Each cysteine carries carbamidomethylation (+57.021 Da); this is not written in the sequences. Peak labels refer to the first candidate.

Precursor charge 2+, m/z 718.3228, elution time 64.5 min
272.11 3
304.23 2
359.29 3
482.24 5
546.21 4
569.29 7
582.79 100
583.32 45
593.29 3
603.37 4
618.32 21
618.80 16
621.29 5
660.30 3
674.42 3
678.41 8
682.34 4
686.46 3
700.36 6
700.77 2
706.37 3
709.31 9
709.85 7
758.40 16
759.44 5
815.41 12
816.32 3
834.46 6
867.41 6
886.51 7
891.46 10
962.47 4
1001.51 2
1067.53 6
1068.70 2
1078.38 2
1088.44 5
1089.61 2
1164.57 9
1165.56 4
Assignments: 272.11 [b3], 304.23 [y2-H2O], 482.24 [y3], 569.29 [y4], 582.79 [y9++], 618.32 [y10++], 682.34 [y5], 709.31 [precursor-H2O++], 867.41 [b8], 1067.53 [y8], 1068.70 [y8 isotope], 1164.57 [y9], 1165.56 [y9 isotope]
First choice: AEAPPCQLSCFR [very high, 99%]
Monoisotopic mass: 1434.6384 Da | Mass error: -5.1 ppm | Cleavages seen: 6 of 11 | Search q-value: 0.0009 | Species: Prymnesium parvum | Measured neutral mass: 1434.631 Da | Peptide ends: one end was not made by the enzyme

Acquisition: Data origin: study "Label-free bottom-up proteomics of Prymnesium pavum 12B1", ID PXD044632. Species sampled: Prymnesium parvum. Sample details: strain: 12B1; material: lyophilized cell pellet; extract: tryptic peptides (urea/SDS lysate). The digestion used trypsin. The spectra come from Orbitrap Fusion, and fragmentation was by CID. Fragment m/z values are accurate only to about 0.5.